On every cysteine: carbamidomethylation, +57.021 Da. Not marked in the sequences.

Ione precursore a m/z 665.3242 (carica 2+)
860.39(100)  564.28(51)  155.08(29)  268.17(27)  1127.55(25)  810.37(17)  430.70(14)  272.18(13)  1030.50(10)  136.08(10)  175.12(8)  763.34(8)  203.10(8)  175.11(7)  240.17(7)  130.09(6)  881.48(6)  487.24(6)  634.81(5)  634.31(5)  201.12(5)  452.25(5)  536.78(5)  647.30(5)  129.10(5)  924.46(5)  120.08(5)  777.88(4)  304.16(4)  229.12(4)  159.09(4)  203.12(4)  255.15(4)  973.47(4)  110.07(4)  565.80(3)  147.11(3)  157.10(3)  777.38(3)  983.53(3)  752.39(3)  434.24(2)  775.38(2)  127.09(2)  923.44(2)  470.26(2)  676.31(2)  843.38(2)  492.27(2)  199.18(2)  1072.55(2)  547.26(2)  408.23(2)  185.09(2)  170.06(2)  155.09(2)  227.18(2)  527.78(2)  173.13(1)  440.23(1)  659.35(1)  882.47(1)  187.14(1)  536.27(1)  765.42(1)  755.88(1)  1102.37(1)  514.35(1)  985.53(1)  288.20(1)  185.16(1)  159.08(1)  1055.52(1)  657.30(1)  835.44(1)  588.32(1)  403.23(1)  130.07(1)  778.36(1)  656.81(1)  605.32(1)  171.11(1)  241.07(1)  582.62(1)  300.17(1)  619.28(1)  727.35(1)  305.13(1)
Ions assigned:
- y1, 175.12
- y2, 304.16
- y4, 619.28
- y5, 676.31
- y6, 763.34
- y7, 860.39
- y7(2+), 430.70
- y8, 973.47
- y8(2+), 487.24
- y9, 1030.50
- y10, 1127.55
- y10(2+), 564.28
- b2, 203.10
- b5, 470.26
- y7-17, 843.38
- b2-18, 185.09
- b5-18, 452.25
- a2, 175.11
- prec-17(2+), 656.81
- internal PG-28, 127.09
- internal PG, 155.08
- internal GL, 171.11
- internal PGL, 268.17
- W immonium, 159.09
Interpretation: TTPGLPSGWEER
ID confidence: 99%
Calculated mass: 1328.6361 Da
Mass error: -1.7 ppm
Explained intensity: 63%
Cleavages seen: 9 of 11
Neutral mass: 1328.634 Da

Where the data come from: Species of origin: Homo sapiens. The method of fragmentation was HCD.